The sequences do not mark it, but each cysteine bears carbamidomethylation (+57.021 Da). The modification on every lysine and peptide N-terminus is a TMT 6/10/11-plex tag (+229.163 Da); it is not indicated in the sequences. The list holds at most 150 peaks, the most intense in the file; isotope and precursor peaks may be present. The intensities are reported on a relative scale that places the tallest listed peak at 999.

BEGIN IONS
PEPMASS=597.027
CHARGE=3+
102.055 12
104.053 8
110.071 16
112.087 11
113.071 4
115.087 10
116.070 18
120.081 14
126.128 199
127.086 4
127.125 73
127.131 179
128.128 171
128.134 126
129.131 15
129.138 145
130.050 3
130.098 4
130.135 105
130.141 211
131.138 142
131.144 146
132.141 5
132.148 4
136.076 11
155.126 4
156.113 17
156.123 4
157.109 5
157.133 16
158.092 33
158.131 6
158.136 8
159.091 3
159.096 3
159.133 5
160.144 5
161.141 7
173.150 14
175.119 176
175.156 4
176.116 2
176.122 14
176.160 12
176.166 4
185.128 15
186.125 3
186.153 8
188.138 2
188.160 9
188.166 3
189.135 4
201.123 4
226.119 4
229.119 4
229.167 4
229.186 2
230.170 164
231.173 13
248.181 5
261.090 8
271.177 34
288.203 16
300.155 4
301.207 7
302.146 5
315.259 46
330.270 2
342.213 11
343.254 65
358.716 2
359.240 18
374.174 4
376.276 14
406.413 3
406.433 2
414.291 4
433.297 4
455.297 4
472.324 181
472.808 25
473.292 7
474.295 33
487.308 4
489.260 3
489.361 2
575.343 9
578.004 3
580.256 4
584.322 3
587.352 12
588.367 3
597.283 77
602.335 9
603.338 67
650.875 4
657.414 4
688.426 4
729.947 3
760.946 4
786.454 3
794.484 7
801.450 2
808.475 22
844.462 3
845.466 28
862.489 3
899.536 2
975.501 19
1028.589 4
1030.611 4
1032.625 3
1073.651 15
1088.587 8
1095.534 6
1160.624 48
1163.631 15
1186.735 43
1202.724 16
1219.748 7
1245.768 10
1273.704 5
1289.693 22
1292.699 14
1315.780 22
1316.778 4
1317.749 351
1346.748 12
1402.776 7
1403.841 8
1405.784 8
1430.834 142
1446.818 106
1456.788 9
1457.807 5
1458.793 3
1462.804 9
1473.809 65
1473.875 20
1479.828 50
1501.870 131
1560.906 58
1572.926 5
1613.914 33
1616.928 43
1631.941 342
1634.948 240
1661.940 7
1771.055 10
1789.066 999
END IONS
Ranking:
1. IMELEKDLALR | 0.99
Modifications: only the fixed ones
Intensity explained: 75%
Bond coverage: 10 of 10
Observed mass: 1788.059 Da
Stretches of unproven order: none
Annotation: 1789.066 (precursor); 1317.749 (b7); 130.141 (tag reporter); 126.128 (tag reporter); 472.324 (y4); 127.131 (tag reporter); 175.119 (y1); 128.128 (tag reporter); 230.170 (whole tag); 131.144 (tag reporter); 129.138 (tag reporter); 131.138 (tag reporter); 1430.834 (b8); 1501.870 (b9); 128.134 (tag reporter); 1446.818 (y10); 130.135 (tag reporter); 127.125 (tag reporter); 603.338 (b3); 343.254 (b1); 315.259 (a1); 1186.735 (y8); 271.177 (y2-NH3); 158.092 (y1-NH3); 474.295 (b2); 845.466 (b5); 472.808 (y6 2+); 1315.780 (y9); 1473.875 (a9); 359.240 (y3); 157.133 (internal LA-CO); 288.203 (y2); 1202.724 (b6); 129.131 (tag reporter); 185.128 (internal LA); 1073.651 (y7); 176.122 (y1 isotope); 231.173 (whole tag isotope); 102.055 (E immonium); 587.352 (y5); 342.213 (y3-NH3); 112.087 (R-NH3 immonium); 575.343 (a3); 602.335 (internal EKD); 104.053 (M immonium); 261.090 (internal ME); 473.292 (internal KD); 132.141 (tag reporter isotope); 157.109 (y1-H2O); 657.414 (internal KDLA); 201.123 (internal DL-CO); 1316.778 (y9 isotope); 487.308 (internal EK); 229.119 (internal DL); 374.174 (internal MEL); 132.148 (tag reporter isotope); 300.155 (internal DLA); 455.297 (y4-NH3); 584.322 (internal EKD-H2O)

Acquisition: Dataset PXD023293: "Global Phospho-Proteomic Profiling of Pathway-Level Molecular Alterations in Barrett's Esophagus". The sample was sourced from Homo sapiens. Sample details: material: esophageal biopsy; multiplexed: Barrett's esophagus, paired adjacent normal and non-Barrett's control biopsies. The digestion used trypsin. The peptides were measured on Q Exactive HF-X. The peak lists were processed by MaxQuant, which moves fragments of known charge to their 1+ m/z.